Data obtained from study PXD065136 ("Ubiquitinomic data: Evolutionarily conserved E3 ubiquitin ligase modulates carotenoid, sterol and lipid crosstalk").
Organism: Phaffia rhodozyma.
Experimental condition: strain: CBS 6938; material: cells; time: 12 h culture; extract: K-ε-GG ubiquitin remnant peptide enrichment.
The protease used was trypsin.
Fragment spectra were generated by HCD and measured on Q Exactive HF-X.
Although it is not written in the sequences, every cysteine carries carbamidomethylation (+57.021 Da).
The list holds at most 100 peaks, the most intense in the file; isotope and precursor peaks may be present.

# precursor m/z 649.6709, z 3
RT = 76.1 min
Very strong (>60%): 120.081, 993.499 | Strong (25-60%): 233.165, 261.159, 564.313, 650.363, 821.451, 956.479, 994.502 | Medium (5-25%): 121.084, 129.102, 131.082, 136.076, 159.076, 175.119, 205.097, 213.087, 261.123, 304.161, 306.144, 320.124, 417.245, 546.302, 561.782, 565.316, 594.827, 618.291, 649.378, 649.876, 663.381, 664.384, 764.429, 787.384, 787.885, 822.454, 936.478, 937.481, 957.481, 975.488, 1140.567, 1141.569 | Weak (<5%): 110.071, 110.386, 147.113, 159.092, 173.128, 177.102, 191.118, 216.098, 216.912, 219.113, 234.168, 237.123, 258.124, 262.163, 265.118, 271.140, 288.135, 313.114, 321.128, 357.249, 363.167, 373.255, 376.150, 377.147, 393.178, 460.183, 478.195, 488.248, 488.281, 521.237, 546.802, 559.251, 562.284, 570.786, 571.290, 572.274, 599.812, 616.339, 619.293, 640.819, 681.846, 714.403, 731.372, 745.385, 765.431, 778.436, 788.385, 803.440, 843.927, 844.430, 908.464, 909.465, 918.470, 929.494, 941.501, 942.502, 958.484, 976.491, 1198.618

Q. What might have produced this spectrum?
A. LFLPDYK[GG]PNEQDVVR
Match confidence: 0.99

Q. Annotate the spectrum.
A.
* 175.119 = y1+
* 373.255 = y3+
* 488.281 = y4+
* 616.339 = y5+
* 745.385 = y6+
* 956.479 = y8+
* 1198.618 = y9+
* 599.812 = y9++
* 787.384 = y12++
* 843.927 = y13++
* 261.159 = b2+
* 787.885 = b12++
* 731.372 = b6-H2O+
* 233.165 = a2+
* 376.150 = int(PDY)
* 521.237 = int(DYK[GG])
* 618.291 = int(PDYK[GG])
* 120.081 = immonium F
* 136.076 = immonium Y
* 121.084 = immonium F iso1
* 234.168 = a2+ iso1
* 262.163 = b2+ iso1
* 619.293 = int(PDYK[GG]) iso1
* 788.385 = b12++ iso1
* 844.430 = y13++ iso1
* 957.481 = y8+ iso1
* 958.484 = y8+ iso2
Likely co-fragmented peptide: SAFGDGTVFIER [z=2] - b2+ 159.076, y2+ 304.161, b3+ 306.144, b4+ 363.167, y3+ 417.245, b5+ 478.195, y4+ 564.313, y5+ 663.381, y6+ 764.429, y7+ 821.451, y8+ 936.478, y9+ 993.499, y10+ 1140.567